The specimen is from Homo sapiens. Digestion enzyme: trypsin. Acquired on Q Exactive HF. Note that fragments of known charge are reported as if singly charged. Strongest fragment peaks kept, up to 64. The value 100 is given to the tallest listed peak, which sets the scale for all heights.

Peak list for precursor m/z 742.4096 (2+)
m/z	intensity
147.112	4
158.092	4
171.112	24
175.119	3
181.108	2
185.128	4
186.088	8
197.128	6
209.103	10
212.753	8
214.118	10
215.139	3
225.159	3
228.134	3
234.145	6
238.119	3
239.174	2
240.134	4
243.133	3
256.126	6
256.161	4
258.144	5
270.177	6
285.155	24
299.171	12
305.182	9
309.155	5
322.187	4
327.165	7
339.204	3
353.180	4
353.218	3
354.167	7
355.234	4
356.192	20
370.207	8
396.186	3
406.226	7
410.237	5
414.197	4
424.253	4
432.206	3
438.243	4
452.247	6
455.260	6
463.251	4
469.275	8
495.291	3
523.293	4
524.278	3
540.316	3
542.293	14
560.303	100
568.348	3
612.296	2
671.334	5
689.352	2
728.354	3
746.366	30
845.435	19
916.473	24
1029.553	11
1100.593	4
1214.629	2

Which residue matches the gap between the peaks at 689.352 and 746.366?
Delta = 57.014; match: glycine (G) (residue mass 57.021).

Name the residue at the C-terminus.
Lysine, i.e. K.

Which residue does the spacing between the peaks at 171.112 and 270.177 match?
The interval measures 99.065 and matches valine (V), residue mass 99.068.

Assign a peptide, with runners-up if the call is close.
VAVNALAVGEPGTASK
Chance of being right: 0.99

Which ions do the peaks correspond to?
- 147.112: y1
- 234.145: y2
- 305.182: y3
- 406.226: y4
- 463.251: y5
- 560.303: y6
- 689.352: y7
- 746.366: y8
- 845.435: y9
- 916.473: y10
- 1029.553: y11
- 1100.593: y12
- 1214.629: y13
- 171.112: b2
- 270.177: b3
- 455.260: b5
- 568.348: b6
- 542.293: y6-H2O
- 671.334: y7-H2O
- 728.354: y8-H2O
- 158.092: int(NA-CO)
- 185.128: int(AL)
- 186.088: int(NA)
- 214.118: int(VN)
- 228.134: int(AVG)
- 238.119: int(PGT-H2O)
- 256.126: int(PGT)
- 285.155: int(AVN)
- 299.171: int(NAL)
- 327.165: int(PGTA)
- 355.234: int(ALAV)
- 356.192: int(AVNA)
- 370.207: int(NALA)
- 414.197: int(PGTAS)

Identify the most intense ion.
Assignment for m/z 560.303: y6, i.e. the last 6 residues (PGTASK), charge 1+.

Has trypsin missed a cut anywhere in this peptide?
No.

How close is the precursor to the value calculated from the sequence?
Referenced to the computed m/z of 742.4094, the error is +0.3 ppm.